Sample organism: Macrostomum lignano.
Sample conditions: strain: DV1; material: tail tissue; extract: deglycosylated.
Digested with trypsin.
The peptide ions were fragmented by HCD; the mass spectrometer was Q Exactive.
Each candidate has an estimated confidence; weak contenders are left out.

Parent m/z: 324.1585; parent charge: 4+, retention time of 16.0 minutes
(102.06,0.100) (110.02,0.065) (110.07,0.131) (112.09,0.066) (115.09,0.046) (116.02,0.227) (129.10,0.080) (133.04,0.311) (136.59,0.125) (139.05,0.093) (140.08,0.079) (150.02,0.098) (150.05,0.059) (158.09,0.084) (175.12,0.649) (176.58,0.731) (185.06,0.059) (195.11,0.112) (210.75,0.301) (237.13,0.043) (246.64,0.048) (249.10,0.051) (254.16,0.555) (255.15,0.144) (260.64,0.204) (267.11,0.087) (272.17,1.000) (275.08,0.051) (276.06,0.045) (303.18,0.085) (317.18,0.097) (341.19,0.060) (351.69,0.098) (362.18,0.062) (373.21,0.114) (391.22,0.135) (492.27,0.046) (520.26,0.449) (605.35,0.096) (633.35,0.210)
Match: RPHELC[Carbamidomethyl]DNPR [firm]
Modified residues: carbamidomethylation on C6; Chemical formula: C52H84N20O17S; Precursor error: +0.4 ppm; Intensity explained: 67%; Cleavages seen: 6 of 9; Precursor neutral mass: 1292.605 Da; Order not fixed by the main ion series: R1-P2, C6-N8
Marked peaks:
| m/z | ion |
|---|---|
| 102.06 | Imm-E |
| 110.07 | Imm-H |
| 112.09 | Imm-R-NH3 |
| 133.04 | Imm-C(cam) |
| 136.59 | y2++ |
| 158.09 | y1-NH3 |
| 175.12 | y1 |
| 237.13 | b2-NH3 |
| 249.10 | internal HE-H2O |
| 254.16 | b2 |
| 255.15 | y2-NH3 |
| 260.64 | b4++ |
| 267.11 | internal HE |
| 272.17 | y2 |
| 276.06 | internal C[Carbamidomethyl]D |
| 317.18 | b5++ |
| 373.21 | b3-H2O |
| 391.22 | b3 |
| 492.27 | a4 |
| 520.26 | b4 |
| 605.35 | a5 |
| 633.35 | b5 |